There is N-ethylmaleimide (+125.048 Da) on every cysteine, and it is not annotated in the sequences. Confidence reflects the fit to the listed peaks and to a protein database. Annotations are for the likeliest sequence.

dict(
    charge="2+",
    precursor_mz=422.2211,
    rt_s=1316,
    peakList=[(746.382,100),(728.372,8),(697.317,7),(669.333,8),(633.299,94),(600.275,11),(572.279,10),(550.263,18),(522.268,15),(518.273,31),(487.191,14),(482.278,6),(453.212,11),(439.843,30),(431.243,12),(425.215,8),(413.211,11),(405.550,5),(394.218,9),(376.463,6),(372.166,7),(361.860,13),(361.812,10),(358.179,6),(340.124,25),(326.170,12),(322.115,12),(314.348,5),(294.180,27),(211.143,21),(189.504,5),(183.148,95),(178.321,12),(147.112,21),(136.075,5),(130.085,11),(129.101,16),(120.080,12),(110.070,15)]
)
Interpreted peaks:
m/z 147.112: y1+
m/z 294.180: y2+
m/z 431.243: y3+
m/z 518.273: y4+
m/z 633.299: y5+
m/z 746.382: y6+
m/z 211.143: b2+
m/z 326.170: b3+
m/z 550.263: b5+
m/z 697.317: b6+
m/z 129.101: y1-H2O+
m/z 130.085: y1-NH3+
m/z 728.372: y6-H2O+
m/z 183.148: a2+
m/z 522.268: a5+
m/z 669.333: a6+
m/z 413.211: p-H2O++
m/z 322.115: internal DSH-H2O
m/z 340.124: internal DSH
m/z 372.166: internal SHF
m/z 453.212: internal LDSH
m/z 487.191: internal DSHF
m/z 110.070: imm. H
m/z 120.080: imm. F
Top candidate: PLDSHFK (99%)
Chemical formula: C39H58N10O11
Calculated mass: 842.4287 Da
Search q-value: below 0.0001
Precursor neutral mass: 842.428 Da

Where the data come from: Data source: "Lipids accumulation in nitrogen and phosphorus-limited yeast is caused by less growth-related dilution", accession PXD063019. Species in the dataset: Yarrowia lipolytica and Rhodotorula toruloides. Experimental condition: strain: IFO0880; material: cells; method: label-free data-dependent acquisition, Orbitrap Fusion Lumos. The proteins had been digested by trypsin. Fragmentation used: HCD.